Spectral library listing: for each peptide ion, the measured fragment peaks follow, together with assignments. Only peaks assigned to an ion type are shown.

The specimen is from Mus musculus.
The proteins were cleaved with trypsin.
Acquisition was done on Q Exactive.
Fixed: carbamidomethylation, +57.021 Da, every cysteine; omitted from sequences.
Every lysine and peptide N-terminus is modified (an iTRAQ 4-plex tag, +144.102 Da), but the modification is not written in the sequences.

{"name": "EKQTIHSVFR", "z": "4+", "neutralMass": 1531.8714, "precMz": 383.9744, "ms2": {"102.0550": [4.7, "imm(E)"], "110.0710": [100.0, "imm(H)"], "112.0870": [3.7, "imm(R-NH3)"], "120.0810": [23.6, "imm(F)"], "145.1080": [28.4, "cleaved tag"], "158.0920": [14.3, "y1-NH3"], "159.1130": [10.4, "int. SV-CO"], "175.1190": [40.6, "y1"], "187.1080": [3.7, "int. SV"], "225.0980": [6.2, "int. HS"], "246.1560": [8.6, "a1"], "273.6780": [10.2, "b2++"], "274.1520": [5.2, "b1"], "305.1610": [18.2, "y2-NH3"], "322.1870": [15.9, "y2"], "337.7070": [25.9, "b3++"], "379.2260": [27.5, "b4-H2O++"], "388.2320": [19.5, "b4++"], "421.2550": [10.6, "y3"], "508.2880": [27.0, "y4"], "546.3460": [3.7, "b2"], "621.3710": [5.0, "y9-H2O++"], "645.3470": [6.5, "y5"], "674.4080": [3.9, "b3"], "757.4460": [4.2, "b4-H2O"]}}
Certainty: 0.99

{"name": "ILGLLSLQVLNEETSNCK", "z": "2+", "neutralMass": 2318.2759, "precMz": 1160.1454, "ms2": {"145.1090": [47.1, "cleaved tag"], "171.1120": [6.5, "int. LG"], "230.1990": [13.2, "a1"], "258.1930": [27.4, "b1"], "291.2160": [20.1, "y1"], "371.2770": [12.5, "b2"], "428.2990": [100.0, "b3"], "451.2450": [36.2, "y2"], "513.3860": [40.9, "a4"], "541.3830": [77.4, "b4"], "565.2890": [15.7, "y3"], "652.3200": [29.5, "y4"], "654.4680": [21.1, "b5"], "723.4880": [26.8, "b6-H2O"], "741.4960": [17.0, "b6"], "753.3680": [15.7, "y5"], "882.4090": [13.3, "y6"], "1011.4540": [12.5, "y7"], "1125.5040": [12.5, "y8"]}}
Certainty: 0.99

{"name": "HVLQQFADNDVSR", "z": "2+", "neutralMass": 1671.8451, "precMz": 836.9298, "ms2": {"110.0710": [34.8, "imm(H)"], "120.0810": [16.6, "imm(F)"], "145.1090": [76.4, "cleaved tag"], "158.0920": [20.0, "y1-NH3"], "175.1190": [100.0, "y1"], "245.1240": [16.9, "y2-NH3"], "254.1750": [10.1, "a1"], "262.1500": [13.6, "y2"], "282.1680": [50.3, "b1"], "353.2410": [10.5, "a2"], "361.2200": [69.8, "y3"], "381.2370": [36.0, "b2"], "494.3230": [19.9, "b3"], "590.2890": [72.1, "y5"], "622.3820": [26.6, "b4"], "776.3550": [23.2, "y7"], "828.4140": [10.5, "precursor-NH3++"], "923.4230": [23.6, "y8"], "1051.4780": [11.4, "y9"], "1162.5140": [29.9, "y10-NH3"], "1179.5350": [24.6, "y10"], "1292.6250": [43.3, "y11"], "1391.6890": [32.8, "y12"]}}
Certainty: 0.99

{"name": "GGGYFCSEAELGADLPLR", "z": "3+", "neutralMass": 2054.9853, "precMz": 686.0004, "ms2": {"102.0550": [26.1, "imm(E)"], "120.0810": [94.4, "imm(F)"], "133.0430": [15.7, "imm(C(cam))"], "136.0760": [90.9, "imm(Y)"], "145.1080": [29.6, "cleaved tag"], "175.1190": [57.3, "y1"], "183.1490": [18.0, "int. LP-CO"], "201.0870": [12.3, "int. EA"], "211.1440": [11.8, "int. LP"], "217.0820": [12.5, "int. SE"], "244.0930": [16.5, "int. GAD"], "368.2290": [31.2, "y3-NH3"], "385.2550": [33.6, "y3"], "451.2420": [25.6, "a4"], "479.2370": [91.8, "b4"], "498.3390": [93.3, "y4"], "598.3090": [17.3, "a5"], "613.3650": [19.4, "y5"], "626.3050": [51.5, "b5"], "741.4250": [100.0, "y7"], "758.3410": [12.8, "a6"], "786.3350": [28.5, "b6"], "854.5090": [38.8, "y8"], "855.3590": [19.8, "b7-H2O"], "873.3660": [15.4, "b7"], "983.5510": [15.2, "y9"], "1002.4120": [26.3, "b8"], "1054.5900": [16.7, "y10"], "1073.4449": [18.2, "b9"], "1202.4880": [19.9, "b10"]}}
Certainty: 0.99

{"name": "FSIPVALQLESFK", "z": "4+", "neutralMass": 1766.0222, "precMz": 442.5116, "ms2": {"101.0710": [12.3, "imm(Q)"], "102.0550": [14.7, "imm(E)"], "120.0810": [63.5, "imm(F)"], "145.1090": [37.1, "cleaved tag"], "157.1330": [16.1, "int. AL-CO"], "169.1330": [13.9, "int. PV-CO"], "185.1280": [8.7, "int. AL"], "197.1280": [21.2, "int. PV"], "242.1500": [13.1, "int. LQ"], "268.1650": [19.0, "int. PVA"], "291.2150": [81.7, "y1"], "292.1770": [8.9, "b1"], "313.1870": [9.1, "int. ALQ"], "361.2000": [11.5, "b2-H2O"], "379.2100": [37.1, "b2"], "381.2500": [6.5, "int. IPVA"], "438.2830": [32.8, "y2"], "464.2980": [22.5, "a3"], "474.2840": [25.0, "b3-H2O"], "492.2940": [100.0, "b3"], "507.3050": [6.1, "y3-H2O"], "525.3150": [55.4, "y3"], "589.3470": [5.0, "b4"], "636.3470": [14.0, "y4-H2O"], "654.3540": [10.9, "y4"], "688.4140": [30.6, "b5"], "759.4530": [30.3, "b6"], "767.4420": [6.8, "y5"]}}
Certainty: 0.99